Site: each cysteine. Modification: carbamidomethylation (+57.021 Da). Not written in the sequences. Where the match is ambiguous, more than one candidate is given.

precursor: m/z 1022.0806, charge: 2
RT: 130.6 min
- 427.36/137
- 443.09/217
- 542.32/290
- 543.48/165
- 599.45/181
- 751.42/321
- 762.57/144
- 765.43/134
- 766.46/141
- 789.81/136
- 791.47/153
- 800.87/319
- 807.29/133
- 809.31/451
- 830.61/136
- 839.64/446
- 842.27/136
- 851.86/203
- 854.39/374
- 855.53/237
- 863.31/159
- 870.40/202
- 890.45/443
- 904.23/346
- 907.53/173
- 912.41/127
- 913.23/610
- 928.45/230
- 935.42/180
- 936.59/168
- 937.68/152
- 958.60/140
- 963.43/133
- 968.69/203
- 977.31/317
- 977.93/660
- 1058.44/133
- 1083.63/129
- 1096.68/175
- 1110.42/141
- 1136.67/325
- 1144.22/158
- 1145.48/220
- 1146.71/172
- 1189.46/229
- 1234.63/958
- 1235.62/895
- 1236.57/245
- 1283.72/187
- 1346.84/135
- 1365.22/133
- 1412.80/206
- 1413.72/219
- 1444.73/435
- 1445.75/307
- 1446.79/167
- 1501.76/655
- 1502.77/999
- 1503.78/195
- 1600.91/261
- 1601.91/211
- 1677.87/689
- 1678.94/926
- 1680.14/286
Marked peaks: y(7) 854.39 | y(11) 1234.63 | y(13) 1444.73 | y(14) 1501.76 | y(14)(2+) 751.42 | y(15) 1600.91 | y(15)(2+) 800.87 | b(4) 443.09 | b(5) 542.32 | b(8) 809.31 | b(16) 1677.87 | b(16)(2+) 839.64 | b(8)-H2O 791.47 | b(14)-H2O 1413.72 | y(7)+i 855.53 | y(11)+i 1235.62 | y(13)+i 1445.75 | y(15)+i 1601.91
Best match: DTLLVGPIPIGINKFVFEA
Confidence in the match: 0.99
Modified residues: none
Elemental formula: C98H155N21O26
Theoretical neutral mass: 2042.1452 Da
Intensity explained: 40%
Cleavages seen: 6 of 18
From protein: Histone chaperone cia1 (cia1, O74515)
Order not fixed by the main ion series: D1-L4, P7-I8, P9-I12, N13-V16, F17-A19

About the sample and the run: The biological source of the sample is Schizosaccharomyces pombe OY26. Conditions of this sample: strain: oy26; material: whole cell lysate; extract: in-gel digest with AspN. Proteins were cut into peptides with Asp-N. Acquisition: CID on LTQ Orbitrap Elite. Fragment masses are of low resolution, good to about 0.5 m/z.